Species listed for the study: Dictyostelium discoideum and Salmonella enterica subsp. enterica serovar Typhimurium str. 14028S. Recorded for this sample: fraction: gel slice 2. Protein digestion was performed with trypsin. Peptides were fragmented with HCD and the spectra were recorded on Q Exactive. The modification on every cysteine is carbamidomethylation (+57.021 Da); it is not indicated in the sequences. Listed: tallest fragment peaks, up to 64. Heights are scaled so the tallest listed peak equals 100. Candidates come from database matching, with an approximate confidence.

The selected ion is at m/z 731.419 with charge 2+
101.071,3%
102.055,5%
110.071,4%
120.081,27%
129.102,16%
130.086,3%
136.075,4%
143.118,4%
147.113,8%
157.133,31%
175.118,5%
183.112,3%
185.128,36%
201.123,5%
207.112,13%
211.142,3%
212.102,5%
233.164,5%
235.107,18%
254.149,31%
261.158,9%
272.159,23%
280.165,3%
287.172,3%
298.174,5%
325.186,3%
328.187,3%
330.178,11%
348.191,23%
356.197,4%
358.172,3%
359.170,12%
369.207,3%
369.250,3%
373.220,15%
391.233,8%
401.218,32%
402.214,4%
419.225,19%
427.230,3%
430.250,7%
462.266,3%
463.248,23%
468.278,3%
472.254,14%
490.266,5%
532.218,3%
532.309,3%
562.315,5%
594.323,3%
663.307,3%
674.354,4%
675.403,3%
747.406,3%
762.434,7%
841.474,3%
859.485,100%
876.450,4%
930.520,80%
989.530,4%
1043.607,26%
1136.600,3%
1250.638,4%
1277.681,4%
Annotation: y1 147.113; y4 463.248; y5 562.315; y6 675.403; y7 762.434; y8 859.485; y8(2+) 430.250; y9 930.520; y10 1043.607; b2 185.128; b3 272.159; b4 419.225; b5 532.309; y1-H2O 129.102; y1-NH3 130.086; y8-H2O 841.474; b3-H2O 254.149; b4-H2O 401.218; a2 157.133; a4 391.233; internal LS-H2O 183.112; internal LS 201.123; internal SF-CO 207.112; internal FI-CO 233.164; internal SF 235.107; internal FI 261.158; internal PSL-H2O 280.165; internal PSL 298.174; internal LSF-H2O 330.178; internal LSF 348.191; F immonium 120.081
Likeliest peptide: ALSFIAPSLVNTTK
Certainty: 99%
Other candidates: nothing close
Molecular formula: C67H112N16O20
Matched intensity: 80%
From protein: Talin-A (talA, P0CE95)
Position in protein: 1681-1694
Species: Dictyostelium discoideum
Order not shown by the fragments: A1-L2, N11-T13